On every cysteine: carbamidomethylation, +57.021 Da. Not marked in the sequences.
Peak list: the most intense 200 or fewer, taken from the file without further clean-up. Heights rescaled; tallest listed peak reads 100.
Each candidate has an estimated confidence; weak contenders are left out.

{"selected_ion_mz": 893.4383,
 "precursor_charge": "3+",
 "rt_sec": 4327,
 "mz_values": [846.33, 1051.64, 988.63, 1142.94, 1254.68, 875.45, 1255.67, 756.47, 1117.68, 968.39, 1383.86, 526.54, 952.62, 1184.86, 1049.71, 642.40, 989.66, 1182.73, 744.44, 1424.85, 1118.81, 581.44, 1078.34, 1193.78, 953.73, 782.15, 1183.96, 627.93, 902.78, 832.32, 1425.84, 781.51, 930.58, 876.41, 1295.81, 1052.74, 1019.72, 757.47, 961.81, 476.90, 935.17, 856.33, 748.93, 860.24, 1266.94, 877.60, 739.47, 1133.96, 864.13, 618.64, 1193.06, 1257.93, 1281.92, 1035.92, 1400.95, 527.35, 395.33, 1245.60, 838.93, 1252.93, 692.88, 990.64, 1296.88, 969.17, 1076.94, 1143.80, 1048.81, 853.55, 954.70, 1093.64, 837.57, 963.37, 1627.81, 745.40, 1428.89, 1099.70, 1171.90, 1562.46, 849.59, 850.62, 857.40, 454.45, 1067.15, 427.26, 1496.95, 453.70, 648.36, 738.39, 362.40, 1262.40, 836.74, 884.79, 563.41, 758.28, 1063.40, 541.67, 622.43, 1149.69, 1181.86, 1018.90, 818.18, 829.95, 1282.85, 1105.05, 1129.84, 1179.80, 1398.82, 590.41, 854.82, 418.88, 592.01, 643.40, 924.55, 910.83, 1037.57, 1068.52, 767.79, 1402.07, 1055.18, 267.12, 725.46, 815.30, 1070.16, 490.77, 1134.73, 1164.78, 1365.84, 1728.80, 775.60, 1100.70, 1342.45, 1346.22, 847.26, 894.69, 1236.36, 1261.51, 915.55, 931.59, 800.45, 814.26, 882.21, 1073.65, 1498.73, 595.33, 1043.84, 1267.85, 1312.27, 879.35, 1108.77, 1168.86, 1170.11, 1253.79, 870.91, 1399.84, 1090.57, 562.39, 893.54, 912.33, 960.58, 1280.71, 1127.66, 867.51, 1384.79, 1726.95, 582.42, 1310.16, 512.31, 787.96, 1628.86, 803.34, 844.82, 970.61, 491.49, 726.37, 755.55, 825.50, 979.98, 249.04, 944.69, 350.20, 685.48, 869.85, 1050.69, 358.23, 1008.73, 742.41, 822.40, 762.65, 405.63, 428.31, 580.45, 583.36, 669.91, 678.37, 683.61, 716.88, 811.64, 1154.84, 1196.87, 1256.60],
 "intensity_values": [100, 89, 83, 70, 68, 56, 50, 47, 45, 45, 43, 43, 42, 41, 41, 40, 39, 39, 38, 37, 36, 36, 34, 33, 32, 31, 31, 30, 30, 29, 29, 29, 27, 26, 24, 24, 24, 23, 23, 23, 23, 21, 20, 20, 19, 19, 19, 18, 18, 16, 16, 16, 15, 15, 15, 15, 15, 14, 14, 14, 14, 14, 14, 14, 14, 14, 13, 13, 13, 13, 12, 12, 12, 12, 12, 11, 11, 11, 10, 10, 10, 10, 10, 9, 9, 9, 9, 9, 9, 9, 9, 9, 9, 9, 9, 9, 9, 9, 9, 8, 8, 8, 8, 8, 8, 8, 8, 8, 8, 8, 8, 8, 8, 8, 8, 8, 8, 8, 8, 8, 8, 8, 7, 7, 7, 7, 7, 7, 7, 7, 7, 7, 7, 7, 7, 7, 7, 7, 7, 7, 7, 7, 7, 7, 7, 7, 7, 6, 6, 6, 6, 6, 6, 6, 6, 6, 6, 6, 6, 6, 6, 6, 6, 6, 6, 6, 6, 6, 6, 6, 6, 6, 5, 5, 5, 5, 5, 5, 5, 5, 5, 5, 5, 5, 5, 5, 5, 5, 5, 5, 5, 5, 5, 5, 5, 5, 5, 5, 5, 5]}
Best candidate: AAIRDDNPVVMLEHELMYGETFK (99%)
Mods: none | Calculated mass: 2677.2880 Da | Precursor mass error: +1.9 ppm | Explained intensity: 53% | Cleavages seen: 17 of 22 | From protein: Pyruvate dehydrogenase E1 component subunit beta (Tb03.30P12.440, Q57ZD2) | Protein positions: 179-201 | Stretches of unproven order: A1-D5, T21-F22
Fragment assignments:
m/z 395.33: y3
m/z 476.90: b9++
m/z 526.54: b10++
m/z 563.41: y5-H2O
m/z 581.44: y5
m/z 582.42: y5 iso1
m/z 592.01: b11++
m/z 627.93: y10++
m/z 642.40: b6
m/z 643.40: b6 iso1
m/z 739.47: b7-NH3
m/z 744.44: y6
m/z 745.40: y6 iso1
m/z 748.93: y12++
m/z 756.47: b7
m/z 757.47: b7 iso1
m/z 781.51: b14++
m/z 846.33: b15++ or y21+++
m/z 853.55: b8
m/z 864.13: y14++
m/z 875.45: y7
m/z 876.41: y7 iso1
m/z 902.78: b16++
m/z 952.62: b9
m/z 953.73: b9 iso1
m/z 968.39: b17++
m/z 970.61: y8-H2O
m/z 988.63: y8
m/z 989.66: y8 iso1
m/z 1049.71: b18++
m/z 1051.64: b10
m/z 1052.74: b10 iso1
m/z 1076.94: y18++
m/z 1078.34: b19++
m/z 1117.68: y9
m/z 1118.81: y9 iso1
m/z 1142.94: b20++
m/z 1182.73: b11
m/z 1254.68: y10
m/z 1255.67: y10 iso1
m/z 1266.94: b22++
m/z 1295.81: b12
m/z 1296.88: b12 iso1
m/z 1383.86: y11
m/z 1384.79: y11 iso1
m/z 1424.85: b13
m/z 1425.84: b13 iso1
m/z 1496.95: y12
m/z 1627.81: y13
m/z 1628.86: y13 iso1
m/z 1726.95: y14

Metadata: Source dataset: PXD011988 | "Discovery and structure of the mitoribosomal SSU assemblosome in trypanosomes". The sample analysed here came from Trypanosoma brucei brucei TREU927. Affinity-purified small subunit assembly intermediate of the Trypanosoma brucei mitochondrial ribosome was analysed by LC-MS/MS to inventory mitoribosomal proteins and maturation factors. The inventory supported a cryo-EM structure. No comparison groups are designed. The sample: strain: TREU927; material: affinity-purified mitoribosomal small subunit assembly intermediate. Cleavage enzyme: trypsin. MS instrument: LTQ Orbitrap Elite. MS2 resolution: low (0.5 m/z tolerance).